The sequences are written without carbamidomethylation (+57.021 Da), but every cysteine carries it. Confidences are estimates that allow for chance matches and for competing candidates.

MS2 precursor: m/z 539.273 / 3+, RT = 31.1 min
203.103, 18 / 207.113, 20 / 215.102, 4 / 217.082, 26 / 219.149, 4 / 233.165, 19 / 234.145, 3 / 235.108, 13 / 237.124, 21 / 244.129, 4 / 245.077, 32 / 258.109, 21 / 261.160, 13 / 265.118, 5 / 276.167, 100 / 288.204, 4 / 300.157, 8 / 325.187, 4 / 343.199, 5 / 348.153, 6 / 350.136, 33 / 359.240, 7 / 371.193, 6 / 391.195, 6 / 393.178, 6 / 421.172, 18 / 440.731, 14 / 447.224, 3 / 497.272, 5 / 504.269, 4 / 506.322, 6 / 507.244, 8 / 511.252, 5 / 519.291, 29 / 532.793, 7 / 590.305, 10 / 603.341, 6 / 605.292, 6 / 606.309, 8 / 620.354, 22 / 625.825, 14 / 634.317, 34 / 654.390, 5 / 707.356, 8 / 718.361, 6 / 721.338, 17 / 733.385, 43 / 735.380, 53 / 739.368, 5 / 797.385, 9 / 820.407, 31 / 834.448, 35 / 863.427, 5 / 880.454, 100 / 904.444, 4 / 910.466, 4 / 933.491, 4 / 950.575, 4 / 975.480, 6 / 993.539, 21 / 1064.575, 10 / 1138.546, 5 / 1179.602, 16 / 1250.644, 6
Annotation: y2 (276.167), y3 (391.195), y4 (519.291), y5 (634.317), y6 (733.385), y7 (880.454), y7²⁺ (440.731), y8 (993.539), y8²⁺ (497.272), y9 (1064.575), y9²⁺ (532.793), y10 (1179.602), y10²⁺ (590.305), y11 (1250.644), y11²⁺ (625.825), y12²⁺ (707.356), b2 (203.103), y7-NH3 (863.427), b3-H2O (348.153), int YA-CO (207.113), int VD (215.102), int DT (217.082), int IF-CO (233.165), int YA (235.108), int TY-CO (237.124), int DK (244.129), int ADA (258.109), int IF (261.160), int TY (265.118), int DAI (300.157), int VDK (343.199), int YAD (350.136), int ADAI (371.193), int YADA (421.172), int DAIF (447.224)
ID: TTYADAIFVDKDTR
Conf.: 99%
Alternatives: none close
Chemical formula: C71H110N18O25; Explained intensity: 68%; Bond coverage: 11 of 13; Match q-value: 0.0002; Protein: Serpin B8-like (LOC113512298, A0A6J1WET7); Observed mass: 1614.797 Da; Order taken from the database: T13-R14

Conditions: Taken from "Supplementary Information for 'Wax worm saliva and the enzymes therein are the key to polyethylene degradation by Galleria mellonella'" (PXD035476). The sample originates from Galleria mellonella. The study asks whether wax worm (Galleria mellonella larva) saliva and its enzymes oxidize and depolymerize polyethylene. Saliva proteins were profiled by shotgun proteomics, and fractions from size exclusion and ion exchange chromatography were analysed to narrow down candidate oxidases. Recorded for this sample: material: saliva; time: larva; medium: beeswax. Proteins were proteolysed with trypsin. The instrument was Q Exactive HF.